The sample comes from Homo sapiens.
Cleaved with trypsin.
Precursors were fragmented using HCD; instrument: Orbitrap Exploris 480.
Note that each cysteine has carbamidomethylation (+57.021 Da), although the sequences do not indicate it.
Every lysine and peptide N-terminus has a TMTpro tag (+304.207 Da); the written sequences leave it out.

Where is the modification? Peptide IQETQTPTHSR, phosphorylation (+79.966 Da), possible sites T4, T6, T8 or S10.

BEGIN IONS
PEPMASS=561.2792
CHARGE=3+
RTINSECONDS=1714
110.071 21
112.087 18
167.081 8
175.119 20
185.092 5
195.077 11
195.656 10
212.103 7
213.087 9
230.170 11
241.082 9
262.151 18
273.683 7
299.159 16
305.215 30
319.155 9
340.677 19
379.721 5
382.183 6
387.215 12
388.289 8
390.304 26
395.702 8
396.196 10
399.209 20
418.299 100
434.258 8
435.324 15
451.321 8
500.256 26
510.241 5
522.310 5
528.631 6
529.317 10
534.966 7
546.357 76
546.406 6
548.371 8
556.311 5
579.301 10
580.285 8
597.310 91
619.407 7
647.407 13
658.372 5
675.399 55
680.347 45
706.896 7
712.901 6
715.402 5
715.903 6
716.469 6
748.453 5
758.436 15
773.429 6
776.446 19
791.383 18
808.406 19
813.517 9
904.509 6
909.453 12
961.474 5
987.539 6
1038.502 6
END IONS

IQETQT[Phospho]PTHSR, modified at T6. When tested against b4 at 776.446 and b5 at 904.509, the placement at T6 holds and the placement at T4 does not. Compatible with y5²⁺ at 299.159, y4 at 500.256 and y5 at 597.310: T6. Not compatible: T8. A fit to y3 at 399.209, y4 at 500.256 and y5 at 597.310 is obtained with T6 and not with S10.

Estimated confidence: very strong, 99%
What each peak is:
| m/z | ion |
|---|---|
| 110.071 | H immonium |
| 112.087 | R-NH3 immonium |
| 175.119 | y1 |
| 262.151 | y2 |
| 299.159 | y5²⁺ |
| 305.215 | tag ion |
| 340.677 | y6-H3PO4²⁺ |
| 382.183 | y3-NH3 |
| 390.304 | a1 |
| 399.209 | y3 |
| 418.299 | b1 |
| 500.256 | y4 |
| 546.357 | b2 |
| 579.301 | y5-H2O |
| 580.285 | y5-NH3 |
| 597.310 | y5 |
| 647.407 | a3 |
| 658.372 | b3-NH3 |
| 675.399 | b3 |
| 680.347 | y6-H3PO4 |
| 748.453 | a4 |
| 758.436 | b4-H2O |
| 776.446 | b4 |
| 808.406 | y7-H3PO4 |
| 904.509 | b5 |
| 909.453 | y8-H3PO4 |
| 987.539 | b6-H3PO4 |
| 1038.502 | y9-H3PO4 |